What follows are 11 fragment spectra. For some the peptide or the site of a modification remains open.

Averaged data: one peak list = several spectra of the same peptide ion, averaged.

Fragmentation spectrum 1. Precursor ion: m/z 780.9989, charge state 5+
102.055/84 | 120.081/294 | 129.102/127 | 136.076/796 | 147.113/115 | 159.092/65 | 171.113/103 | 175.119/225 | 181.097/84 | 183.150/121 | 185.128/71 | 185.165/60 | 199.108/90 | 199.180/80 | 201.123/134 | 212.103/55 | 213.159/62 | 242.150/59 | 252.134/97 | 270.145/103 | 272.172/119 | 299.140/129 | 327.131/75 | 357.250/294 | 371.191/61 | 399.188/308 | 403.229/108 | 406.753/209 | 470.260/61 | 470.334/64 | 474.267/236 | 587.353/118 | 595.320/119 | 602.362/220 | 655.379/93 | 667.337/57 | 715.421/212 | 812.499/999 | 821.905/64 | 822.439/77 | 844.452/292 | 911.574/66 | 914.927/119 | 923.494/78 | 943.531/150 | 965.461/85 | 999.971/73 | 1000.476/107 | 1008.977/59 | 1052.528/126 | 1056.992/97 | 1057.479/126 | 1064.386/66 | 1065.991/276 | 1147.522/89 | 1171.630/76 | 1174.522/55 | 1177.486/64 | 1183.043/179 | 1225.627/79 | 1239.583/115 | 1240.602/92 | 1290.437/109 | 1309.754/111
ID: FAGDLFHTRPLEEEADTSN[+0.9840]YALIPTAEVPLTNLVR - fairly confident, 90%
Chemical formula: C175H270N44O57
Intensity explained: 52%
Cleavages seen: 9 of 34
Peak identities:
ion	m/z
y1	175.119
y5	602.362
y7	812.499
y7++	406.753
y8	911.574
y12	1309.754
y12++	655.379
b14++	821.905
b16++	914.927
b17++	965.461
b18++	1008.977
b18-H2O++	999.971
b18-NH3++	1000.476
b19-H2O++	1057.479
b21-H2O++	1174.522
internal-PT-CO	171.113
internal-PT-H2O	181.097
internal-AL	185.128
internal-LV-CO	185.165
internal-PT	199.108
internal-LV	213.159
internal-PTA-H2O	252.134
internal-PTA	270.145
internal-PTAE	399.188
E immonium	102.055
F immonium	120.081
Y immonium	136.076

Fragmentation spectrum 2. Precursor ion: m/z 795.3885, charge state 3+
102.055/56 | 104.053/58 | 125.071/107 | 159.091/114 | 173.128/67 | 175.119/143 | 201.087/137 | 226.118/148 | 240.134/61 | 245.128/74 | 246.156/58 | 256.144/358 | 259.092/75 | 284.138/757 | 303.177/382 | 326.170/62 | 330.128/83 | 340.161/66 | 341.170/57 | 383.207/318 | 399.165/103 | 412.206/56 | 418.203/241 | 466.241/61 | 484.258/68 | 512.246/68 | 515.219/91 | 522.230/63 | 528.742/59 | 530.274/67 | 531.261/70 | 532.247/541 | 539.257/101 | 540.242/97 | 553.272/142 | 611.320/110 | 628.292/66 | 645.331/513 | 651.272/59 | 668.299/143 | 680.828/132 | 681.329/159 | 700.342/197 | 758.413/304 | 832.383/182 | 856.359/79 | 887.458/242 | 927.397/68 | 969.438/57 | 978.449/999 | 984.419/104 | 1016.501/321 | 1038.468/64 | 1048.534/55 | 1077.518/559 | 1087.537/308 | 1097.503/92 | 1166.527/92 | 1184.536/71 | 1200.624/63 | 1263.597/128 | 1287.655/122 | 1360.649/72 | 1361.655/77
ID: GAPQNAEQMGISLAEELLNN[+0.9840]GAR - confident, 99%
Chemical formula: C98H162N30O37S
Intensity explained: 46%
Cleavages seen: 17 of 22
Peak identities:
ion	m/z
y1	175.119
y2	246.156
y3	303.177
y4	418.203
y5	532.247
y6	645.331
y7	758.413
y8	887.458
y9	1016.501
y10	1087.537
y11	1200.624
y12	1287.655
b3	226.118
b6	539.257
b7	668.299
b9	927.397
b10	984.419
b11	1097.503
b12	1184.536
y5-NH3	515.219
b6-NH3	522.230
b7-NH3	651.272
b12-H2O	1166.527
internal-AE	201.087
internal-EE	259.092
internal-AEE	330.128
internal-PQN	340.161
internal-PQNAE	540.242
E immonium	102.055
M immonium	104.053

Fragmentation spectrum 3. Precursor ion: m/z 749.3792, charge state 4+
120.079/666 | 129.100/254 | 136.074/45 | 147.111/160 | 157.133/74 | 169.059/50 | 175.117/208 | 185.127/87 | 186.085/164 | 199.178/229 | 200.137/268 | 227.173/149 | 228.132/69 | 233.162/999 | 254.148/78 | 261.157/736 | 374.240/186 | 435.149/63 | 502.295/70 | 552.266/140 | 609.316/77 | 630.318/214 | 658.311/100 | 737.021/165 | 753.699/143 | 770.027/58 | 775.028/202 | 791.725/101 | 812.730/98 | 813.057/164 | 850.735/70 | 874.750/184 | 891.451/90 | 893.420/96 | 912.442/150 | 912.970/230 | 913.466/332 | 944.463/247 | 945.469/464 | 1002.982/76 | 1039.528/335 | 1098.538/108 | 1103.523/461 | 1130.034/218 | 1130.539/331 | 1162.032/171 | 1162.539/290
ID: FLLANLN[+0.9840]GFDPAKDM[+15.9949]VKPEEM[+15.9949]VVLDR - fairly confident, 85%
Chemical formula: C133H212N32O42S2
Intensity explained: 69%
Cleavages seen: 9 of 25
Peak identities:
ion	m/z
y1	175.117
y4	502.295
y9	1103.523
y9++	552.266
y16+++	630.318
y20++	1162.032
y20+++	775.028
y21+++	812.730
y22+++	850.735
b2	261.157
b3	374.240
y9-CH4SO	1039.528
y20-CH4SO++	1130.034
a2	233.162
internal-LA-CO	157.133
internal-LA	185.127
internal-AN	186.085
internal-LL-CO	199.178
internal-AK	200.137
internal-LL	227.173
internal-NL	228.132
internal-N[+0.9840]GFD	435.149
internal-PAKDM[+15.9949]V	658.311
F immonium	120.079
y21+++ iso1	813.057
y20-CH4SO++ iso1	1130.539
y20++ iso1	1162.539

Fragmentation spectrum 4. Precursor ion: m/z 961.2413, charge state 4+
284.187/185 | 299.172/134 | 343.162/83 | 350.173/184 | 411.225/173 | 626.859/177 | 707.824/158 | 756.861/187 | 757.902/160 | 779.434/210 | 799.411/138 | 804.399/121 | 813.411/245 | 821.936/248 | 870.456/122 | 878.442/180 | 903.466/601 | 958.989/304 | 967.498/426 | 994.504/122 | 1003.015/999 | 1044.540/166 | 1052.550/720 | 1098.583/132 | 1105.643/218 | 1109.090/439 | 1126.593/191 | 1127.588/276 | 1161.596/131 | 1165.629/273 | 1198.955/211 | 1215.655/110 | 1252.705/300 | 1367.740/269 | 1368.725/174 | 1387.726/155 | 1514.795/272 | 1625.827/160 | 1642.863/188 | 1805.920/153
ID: FTN[+0.9840]TSGFANKTQDVLLVAQYQFDFGLRPSIAYTK - tentative, 45% / FTNTSGFAN[+0.9840]KTQDVLLVAQYQFDFGLRPSIAYTK - tentative, 40%
The site of the modification is ambiguous.
Peak identities under the best match:
ion	m/z
y3	411.225
y7	779.434
y10	1105.643
y11	1252.705
y11++	626.859
y12	1367.740
y13	1514.795
y13++	757.902
y14	1642.863
y14++	821.936
y15	1805.920
y15++	903.466
y16++	967.498
y17++	1003.015
y18++	1052.550
y19++	1109.090
y20++	1165.629
y30+++	1126.593
y31++++	870.456
b14++	756.861
b32+++	1198.955
y16-NH3++	958.989
y17-NH3++	994.504
b15-H2O++	804.399
internal-VAQ	299.172
internal-QDV	343.162
y12 iso1	1368.725

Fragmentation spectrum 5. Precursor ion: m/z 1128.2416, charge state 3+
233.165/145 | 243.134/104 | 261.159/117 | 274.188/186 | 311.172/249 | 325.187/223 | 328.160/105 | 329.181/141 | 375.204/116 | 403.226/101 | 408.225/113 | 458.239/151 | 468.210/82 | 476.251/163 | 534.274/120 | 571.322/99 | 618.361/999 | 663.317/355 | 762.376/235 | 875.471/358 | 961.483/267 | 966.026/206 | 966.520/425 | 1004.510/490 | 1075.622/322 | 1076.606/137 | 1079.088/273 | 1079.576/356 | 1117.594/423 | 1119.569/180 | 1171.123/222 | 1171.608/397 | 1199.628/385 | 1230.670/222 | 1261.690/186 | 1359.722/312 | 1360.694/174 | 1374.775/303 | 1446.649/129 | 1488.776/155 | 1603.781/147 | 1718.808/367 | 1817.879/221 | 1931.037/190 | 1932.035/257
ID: FLNTLYTMGPSPEPN[+0.9840]MTILWSEKLPLNFK - fairly confident, 90%
Chemical formula: C158H240N34O44S2
Intensity explained: 44%
Cleavages seen: 11 of 28
Peak identities:
ion	m/z
y3	408.225
y5	618.361
y9	1075.622
y10	1261.690
y11	1374.775
y16	1932.035
y16++	966.520
y18++	1079.576
y20++	1171.608
b2	261.159
b3	375.204
b4	476.251
b4-H2O	458.239
b5-H2O	571.322
a2	233.165
internal-LNT-H2O	311.172
internal-PLN	325.187
internal-LNT	329.181

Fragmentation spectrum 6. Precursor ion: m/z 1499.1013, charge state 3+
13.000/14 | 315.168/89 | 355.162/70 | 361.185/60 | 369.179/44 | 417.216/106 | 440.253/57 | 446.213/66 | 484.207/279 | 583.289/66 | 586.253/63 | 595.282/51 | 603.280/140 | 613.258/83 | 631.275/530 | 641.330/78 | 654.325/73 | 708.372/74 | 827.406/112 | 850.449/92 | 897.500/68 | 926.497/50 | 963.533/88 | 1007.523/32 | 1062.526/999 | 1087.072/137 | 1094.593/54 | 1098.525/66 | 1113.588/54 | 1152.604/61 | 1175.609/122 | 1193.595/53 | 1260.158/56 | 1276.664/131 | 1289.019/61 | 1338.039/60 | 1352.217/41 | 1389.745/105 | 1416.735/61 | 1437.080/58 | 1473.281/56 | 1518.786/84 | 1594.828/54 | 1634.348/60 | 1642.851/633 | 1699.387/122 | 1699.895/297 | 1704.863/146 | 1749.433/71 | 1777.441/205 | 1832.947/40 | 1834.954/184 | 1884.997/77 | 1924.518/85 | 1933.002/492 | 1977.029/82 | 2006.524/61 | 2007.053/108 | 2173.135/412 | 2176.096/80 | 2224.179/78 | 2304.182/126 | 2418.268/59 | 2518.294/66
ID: GEPAEFPVN[+0.9840]GVIPGWIEALTLMPVGSKWELTIPQELAYGER - confident, 99%
Chemical formula: C208H316N48O61S
Intensity explained: 81%
Cleavages seen: 22 of 40
Peak identities:
ion	m/z
y3	361.185
y5	595.282
y6	708.372
y9	1062.526
y10	1175.609
y11	1276.664
y12	1389.745
y13	1518.786
y14	1704.863
y15	1832.947
y17	1977.029
y19	2173.135
y19++	1087.072
y20	2304.182
y20++	1152.604
y22	2518.294
y29++	1642.851
y30++	1699.387
y32++	1777.441
y33++	1834.954
y35++	1933.002
y36++	2006.524
y39+++	1437.080
b4	355.162
b5	484.207
b6	631.275
b8	827.406
b11	1098.525
y29-NH3++	1634.348
y35-NH3++	1924.518
b6-H2O	613.258
b12-H2O	1193.595
a6	603.280
internal-PVN[+0.9840]G	369.179
internal-TIPQ	440.253
internal-PGWIE	583.289
internal-PAEFPV	641.330
internal-PGWIEA	654.325
y30++ iso1	1699.895
y36++ iso1	2007.053

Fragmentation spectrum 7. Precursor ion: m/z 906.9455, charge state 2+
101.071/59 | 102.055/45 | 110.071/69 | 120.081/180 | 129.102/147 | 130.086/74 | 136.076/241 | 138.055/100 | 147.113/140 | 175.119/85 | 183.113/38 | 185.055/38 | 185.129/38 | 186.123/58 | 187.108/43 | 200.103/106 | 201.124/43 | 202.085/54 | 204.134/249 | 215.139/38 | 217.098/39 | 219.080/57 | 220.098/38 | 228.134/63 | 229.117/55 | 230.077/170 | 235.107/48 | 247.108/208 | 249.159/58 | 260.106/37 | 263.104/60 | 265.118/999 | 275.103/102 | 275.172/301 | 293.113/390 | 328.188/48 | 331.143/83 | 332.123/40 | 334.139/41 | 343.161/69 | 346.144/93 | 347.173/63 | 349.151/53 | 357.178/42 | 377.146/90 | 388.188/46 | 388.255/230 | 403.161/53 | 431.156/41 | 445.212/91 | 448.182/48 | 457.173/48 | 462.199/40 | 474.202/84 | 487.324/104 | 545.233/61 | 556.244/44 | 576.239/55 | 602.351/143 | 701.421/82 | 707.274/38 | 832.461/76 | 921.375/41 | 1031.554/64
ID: EYIN[+0.9840]NFAQMVDVLAGK - tentative, 50% / EYINN[+0.9840]FAQMVDVLAGK - tentative, 45%
The site of the modification is ambiguous.
Peak identities under the best match:
ion	m/z
y1	147.113
y2	204.134
y3	275.172
y4	388.255
y5	487.324
y6	602.351
y7	701.421
y8	832.461
y10	1031.554
b2	293.113
y1-H2O	129.102
y1-NH3	130.086
y2-H2O	186.123
y2-NH3	187.108
b2-H2O	275.103
b3-H2O	388.188
a1	102.055
a2	265.118
internal-LA	185.129
internal-AQ	200.103
internal-IN[+0.9840]-CO	201.124
internal-N[+0.9840]N-CO	202.085
internal-IN[+0.9840]	229.117
internal-N[+0.9840]N	230.077
internal-QM	260.106
internal-DVL	328.188
internal-AQM	331.143
internal-IN[+0.9840]N	343.161
internal-MVD	346.144
internal-FAQ	347.173
internal-N[+0.9840]NF	377.146
internal-MVDV	445.212
internal-N[+0.9840]NFA	448.182
internal-QMVD	474.202
Q immonium	101.071
F immonium	120.081
Y immonium	136.076

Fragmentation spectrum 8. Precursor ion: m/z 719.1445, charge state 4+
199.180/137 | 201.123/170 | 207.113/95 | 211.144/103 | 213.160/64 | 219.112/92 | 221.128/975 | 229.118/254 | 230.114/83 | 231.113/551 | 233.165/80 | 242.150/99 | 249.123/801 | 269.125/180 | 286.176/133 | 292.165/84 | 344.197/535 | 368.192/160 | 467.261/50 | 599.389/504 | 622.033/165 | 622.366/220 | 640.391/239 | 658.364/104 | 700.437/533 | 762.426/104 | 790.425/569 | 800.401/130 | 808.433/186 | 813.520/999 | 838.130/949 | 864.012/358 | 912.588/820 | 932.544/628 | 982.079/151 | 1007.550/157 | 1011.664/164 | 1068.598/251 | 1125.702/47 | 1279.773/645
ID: FTIAASFGN[+0.9840]VHGVYKPGN[+0.9840]VVLTPTILR - fairly confident, 90%
Chemical formula: C134H209N33O37
Intensity explained: 61%
Cleavages seen: 9 of 26
Peak identities:
ion	m/z
y5	599.389
y6	700.437
y7	813.520
y8	912.588
y9	1011.664
y17+++	622.366
y20++	1068.598
y24+++	838.130
b2	249.123
b2-H2O	231.113
b3-H2O	344.197
a2	221.128
internal-VL	213.160
internal-AAS	230.114
internal-TIA	286.176
internal-YK	292.165

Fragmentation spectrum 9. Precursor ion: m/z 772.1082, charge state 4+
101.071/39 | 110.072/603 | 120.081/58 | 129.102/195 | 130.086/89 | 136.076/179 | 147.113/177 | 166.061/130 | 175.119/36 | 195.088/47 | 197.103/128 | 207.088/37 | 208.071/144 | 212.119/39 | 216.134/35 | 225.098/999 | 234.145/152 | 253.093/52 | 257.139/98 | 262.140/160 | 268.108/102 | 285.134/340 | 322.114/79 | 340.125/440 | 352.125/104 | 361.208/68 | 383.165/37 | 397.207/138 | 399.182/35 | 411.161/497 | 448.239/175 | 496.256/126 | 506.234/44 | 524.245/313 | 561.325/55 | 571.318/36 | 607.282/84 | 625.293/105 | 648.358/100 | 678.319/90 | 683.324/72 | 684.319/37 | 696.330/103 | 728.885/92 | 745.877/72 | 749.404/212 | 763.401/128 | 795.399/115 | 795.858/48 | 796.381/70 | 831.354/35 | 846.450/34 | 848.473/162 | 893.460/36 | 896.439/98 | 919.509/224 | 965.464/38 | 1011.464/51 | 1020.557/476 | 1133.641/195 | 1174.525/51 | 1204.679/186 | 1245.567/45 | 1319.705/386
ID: FHNGNLPLHEN[+0.9840]GMQIHAYN[+0.9840]GDEVVYSK - fairly confident, 90%
Chemical formula: C136H197N37O44S
Intensity explained: 28%
Cleavages seen: 11 of 26
Peak identities:
ion	m/z
y1	147.113
y2	234.145
y3	397.207
y8	896.439
y9	1011.464
y9++	506.234
y10	1174.525
y11	1245.567
b2	285.134
b6	683.324
b8	893.460
b14++	795.858
y1-H2O	129.102
y1-NH3	130.086
y2-H2O	216.134
a2	257.139
Q immonium	101.071
H immonium	110.072
F immonium	120.081
Y immonium	136.076
b6 iso1	684.319

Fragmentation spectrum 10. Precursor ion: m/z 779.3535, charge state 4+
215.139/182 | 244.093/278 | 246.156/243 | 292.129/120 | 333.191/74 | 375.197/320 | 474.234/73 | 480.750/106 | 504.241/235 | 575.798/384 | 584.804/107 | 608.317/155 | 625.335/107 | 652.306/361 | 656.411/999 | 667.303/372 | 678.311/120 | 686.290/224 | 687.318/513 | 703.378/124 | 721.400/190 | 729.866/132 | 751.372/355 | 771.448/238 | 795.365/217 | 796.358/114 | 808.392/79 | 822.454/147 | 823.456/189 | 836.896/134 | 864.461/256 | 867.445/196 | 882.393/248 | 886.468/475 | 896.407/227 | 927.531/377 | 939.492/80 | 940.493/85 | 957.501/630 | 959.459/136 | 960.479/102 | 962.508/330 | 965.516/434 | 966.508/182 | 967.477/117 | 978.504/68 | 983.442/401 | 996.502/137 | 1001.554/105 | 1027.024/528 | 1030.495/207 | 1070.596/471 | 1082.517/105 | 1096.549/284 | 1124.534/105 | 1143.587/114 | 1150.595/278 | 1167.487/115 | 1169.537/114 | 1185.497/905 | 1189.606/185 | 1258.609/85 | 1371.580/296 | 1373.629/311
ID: FGSSISGSHVAIDDIEGAWN[+0.9840]SSTQYEGGNK - confident, 99%
Chemical formula: C133H196N36O51
Intensity explained: 36%
Cleavages seen: 16 of 29
Peak identities:
ion	m/z
y4	375.197
y5	504.241
y6	667.303
y7	795.365
y8	896.407
y9	983.442
y11	1185.497
y12	1371.580
y12++	686.290
b3	292.129
b10	959.459
b11	1030.495
b12	1143.587
b13	1258.609
b14	1373.629
b14++	687.318
b16++	808.392
b17++	836.896
y11-H2O	1167.487
b5-H2O	474.234
b14-H2O++	678.311
internal-EGG	244.093
y7 iso1	796.358

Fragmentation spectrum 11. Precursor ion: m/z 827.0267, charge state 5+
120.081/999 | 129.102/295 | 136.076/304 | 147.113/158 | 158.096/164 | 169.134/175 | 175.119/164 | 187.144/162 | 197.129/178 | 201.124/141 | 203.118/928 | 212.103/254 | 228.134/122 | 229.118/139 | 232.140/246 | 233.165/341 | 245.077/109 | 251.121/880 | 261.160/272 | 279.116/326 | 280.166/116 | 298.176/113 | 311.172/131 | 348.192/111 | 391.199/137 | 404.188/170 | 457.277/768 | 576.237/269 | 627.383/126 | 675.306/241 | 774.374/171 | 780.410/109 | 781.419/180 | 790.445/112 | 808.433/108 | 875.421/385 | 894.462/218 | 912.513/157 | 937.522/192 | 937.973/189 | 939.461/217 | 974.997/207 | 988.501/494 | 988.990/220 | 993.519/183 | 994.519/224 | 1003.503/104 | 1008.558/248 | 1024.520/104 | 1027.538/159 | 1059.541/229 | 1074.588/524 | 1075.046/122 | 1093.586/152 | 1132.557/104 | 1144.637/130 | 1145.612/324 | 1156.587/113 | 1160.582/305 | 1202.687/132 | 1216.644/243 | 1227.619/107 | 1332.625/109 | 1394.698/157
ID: FMAQM[+15.9949]LTHIAGDKPVTILTATSGDTGAAVAHAFYGLPNVK - fairly confident, 85%
Chemical formula: C185H292N48O55S2
Intensity explained: 50%
Cleavages seen: 15 of 39
Peak identities:
ion	m/z
y1	147.113
y4	457.277
y6	627.383
y7	790.445
y8	937.522
y9	1008.558
y10	1145.612
y11	1216.644
y16++	808.433
y18++	894.462
y19++	937.973
y20++	988.501
b2	279.116
b12	1332.625
b28+++	939.461
y1-H2O	129.102
a2	251.121
internal-PV-CO	169.134
internal-PV	197.129
internal-VT	201.124
internal-PN	212.103
internal-PVT-H2O	280.166
internal-PVT	298.176
internal-PNV	311.172
F immonium	120.081
Y immonium	136.076
y20++ iso1	988.990

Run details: Material from Escherichia coli was analysed. MS2 fragmentation method: HCD.